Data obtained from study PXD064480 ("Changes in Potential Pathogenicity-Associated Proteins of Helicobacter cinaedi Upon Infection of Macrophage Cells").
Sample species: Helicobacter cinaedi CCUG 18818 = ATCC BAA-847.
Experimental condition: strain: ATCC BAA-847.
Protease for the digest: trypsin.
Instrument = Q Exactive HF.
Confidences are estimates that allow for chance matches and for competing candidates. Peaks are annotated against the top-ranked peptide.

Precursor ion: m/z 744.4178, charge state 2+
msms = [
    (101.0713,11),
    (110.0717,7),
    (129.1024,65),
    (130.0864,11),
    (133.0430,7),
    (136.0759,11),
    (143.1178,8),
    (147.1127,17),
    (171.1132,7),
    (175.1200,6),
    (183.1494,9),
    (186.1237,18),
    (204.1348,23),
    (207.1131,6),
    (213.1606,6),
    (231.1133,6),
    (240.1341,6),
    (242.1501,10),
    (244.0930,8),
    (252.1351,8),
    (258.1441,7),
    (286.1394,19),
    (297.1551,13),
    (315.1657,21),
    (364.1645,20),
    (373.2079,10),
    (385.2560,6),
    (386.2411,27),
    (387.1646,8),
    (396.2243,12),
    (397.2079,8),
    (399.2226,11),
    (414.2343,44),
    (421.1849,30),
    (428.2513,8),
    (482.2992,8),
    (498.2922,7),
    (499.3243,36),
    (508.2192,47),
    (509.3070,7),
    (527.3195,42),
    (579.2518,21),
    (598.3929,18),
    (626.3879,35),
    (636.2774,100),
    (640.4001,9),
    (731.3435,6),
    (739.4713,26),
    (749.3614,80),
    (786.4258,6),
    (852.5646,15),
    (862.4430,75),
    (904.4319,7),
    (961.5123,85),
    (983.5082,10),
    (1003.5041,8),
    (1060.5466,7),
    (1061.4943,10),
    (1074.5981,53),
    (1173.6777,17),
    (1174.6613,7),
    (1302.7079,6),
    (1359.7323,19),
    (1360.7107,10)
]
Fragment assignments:
636.2774  y7+
961.5123  y10+
749.3614  y8+
862.4430  y9+
129.1024  y1-H2O+
1074.5981  y11+
508.2192  y5+
414.2343  b4+
527.3195  b5+
499.3243  a5+
626.3879  b6+
421.1849  y4+
386.2411  a4+
739.4713  b7+
204.1348  y2+
579.2518  y6+
315.1657  b3+
364.1645  y3+
1359.7323  y14+
286.1394  internal GEV
186.1237  b2+
598.3929  a6+
147.1127  y1+
297.1551  b3-H2O+
396.2243  b4-H2O+
399.2226  internal GEVI
130.0864  y1-NH3+
242.1501  internal LGA
482.2992  b10-NH3++
143.1178  internal LG-CO
397.2079  b4-NH3+
133.0430  Imm-C(cam)
171.1132  internal LG
509.3070  b5-H2O+
1302.7079  y13+
213.1606  internal VI
731.3435  y8-H2O+
First choice: KGEVIVILGASGC(+57.02)GK (very strong, 99%)
Mods: carbamidomethylation on C13
Molecular formula: C64H114N18O20S
Monoisotopic mass: 1486.8177 Da
Intensity explained: 82%
Bond coverage: 14 of 14
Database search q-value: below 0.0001
Protein match: Probable ABC transporter ATP-binding protein PEB1C (glnQ_1, A0AAI8QGI5)
Position in protein: 31-45